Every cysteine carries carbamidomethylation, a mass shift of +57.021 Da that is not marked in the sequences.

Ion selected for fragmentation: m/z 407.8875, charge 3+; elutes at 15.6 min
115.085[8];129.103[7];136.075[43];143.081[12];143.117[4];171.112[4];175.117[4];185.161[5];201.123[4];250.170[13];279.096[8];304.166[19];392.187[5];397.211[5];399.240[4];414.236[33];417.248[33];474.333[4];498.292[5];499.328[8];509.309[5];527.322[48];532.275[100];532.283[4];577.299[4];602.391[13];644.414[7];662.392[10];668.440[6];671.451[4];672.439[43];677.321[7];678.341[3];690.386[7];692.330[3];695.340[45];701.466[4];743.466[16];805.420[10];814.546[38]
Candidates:
1. GKEVLYDLER (high)
Modified residues: none
Calculated mass: 1220.6401 Da
Bonds covered: 6 of 9
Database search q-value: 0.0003
Fragment matches: 175.117 y_1, 304.166 y_2, 417.248 y_3, 532.275 y_4, 695.340 y_5, 414.236 b_4, 527.322 b_5, 690.386 b_6, 805.420 b_7, 399.240 y_3-H2O, 677.321 y_5-H2O, 397.211 b_4-NH3, 509.309 b_5-H2O, 499.328 a_5, 662.392 a_6, 136.075 Y immonium

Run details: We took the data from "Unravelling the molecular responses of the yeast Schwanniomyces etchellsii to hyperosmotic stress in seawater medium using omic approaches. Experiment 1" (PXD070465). The sample: organism: Schwanniomyces etchellsii; strain: CECT 11406; material: yeast cells. The digest was prepared with trypsin. Spectrometer: TripleTOF 6600+.